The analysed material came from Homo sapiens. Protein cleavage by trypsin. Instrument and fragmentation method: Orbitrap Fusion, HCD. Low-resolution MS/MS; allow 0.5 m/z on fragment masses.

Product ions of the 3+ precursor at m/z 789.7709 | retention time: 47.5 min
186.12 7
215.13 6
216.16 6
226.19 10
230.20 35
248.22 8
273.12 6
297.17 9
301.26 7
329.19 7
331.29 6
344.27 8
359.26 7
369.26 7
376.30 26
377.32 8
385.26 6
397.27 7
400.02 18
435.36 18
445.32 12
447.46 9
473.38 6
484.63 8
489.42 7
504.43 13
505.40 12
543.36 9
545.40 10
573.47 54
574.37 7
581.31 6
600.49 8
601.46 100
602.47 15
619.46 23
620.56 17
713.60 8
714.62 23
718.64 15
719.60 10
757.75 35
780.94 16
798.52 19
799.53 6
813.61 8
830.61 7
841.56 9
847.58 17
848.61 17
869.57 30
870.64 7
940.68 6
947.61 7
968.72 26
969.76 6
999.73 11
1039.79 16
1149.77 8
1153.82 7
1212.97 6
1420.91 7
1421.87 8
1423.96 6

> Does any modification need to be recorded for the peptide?
Yes; a TMT 6/10/11-plex tag on the N-terminus and a TMT 6/10/11-plex tag on K20.

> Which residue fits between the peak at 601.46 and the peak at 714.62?
The spacing of 113.16 matches leucine or isoleucine (L/I), whose residue mass is 113.08.

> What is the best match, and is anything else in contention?
[TMT6plex]-GSAQPQAVANSQGEVLPGAK[TMT6plex] [very high]

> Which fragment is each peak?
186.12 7 unassigned
215.13 6 unassigned
216.16 6 unassigned
226.19 10 unassigned
230.20 35 unassigned
248.22 8 unassigned
273.12 6 unassigned
297.17 9 unassigned
301.26 7 y4++
329.19 7 unassigned
331.29 6 unassigned
344.27 8 unassigned
359.26 7 y1-NH3
369.26 7 unassigned
376.30 26 y1
377.32 8 y1 M+1
385.26 6 unassigned
397.27 7 unassigned
400.02 18 b6++
435.36 18 b7++
445.32 12 b3
447.46 9 y2
473.38 6 unassigned
484.63 8 unassigned
489.42 7 unassigned
504.43 13 y3
505.40 12 unassigned
543.36 9 unassigned
545.40 10 a4
573.47 54 b4
574.37 7 b4 M+1
581.31 6 unassigned
600.49 8 unassigned
601.46 100 y4
602.47 15 y4 M+1
619.46 23 unassigned
620.56 17 unassigned
713.60 8 b13++
714.62 23 y5
718.64 15 unassigned
719.60 10 unassigned
757.75 35 unassigned
780.94 16 unassigned
798.52 19 b6
799.53 6 b6 M+1
813.61 8 y6
830.61 7 unassigned
841.56 9 a7
847.58 17 unassigned
848.61 17 unassigned
869.57 30 b7
870.64 7 b7 M+1
940.68 6 a8
947.61 7 unassigned
968.72 26 b8
969.76 6 b8 M+1
999.73 11 y8
1039.79 16 b9
1149.77 8 unassigned
1153.82 7 b10
1212.97 6 unassigned
1420.91 7 unassigned
1421.87 8 unassigned
1423.96 6 unassigned

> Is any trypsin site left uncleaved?
No, none.

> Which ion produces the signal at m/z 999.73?
m/z 999.73 is due to y8, that is, the last 8 residues (GEVLPGAK), charge 1+.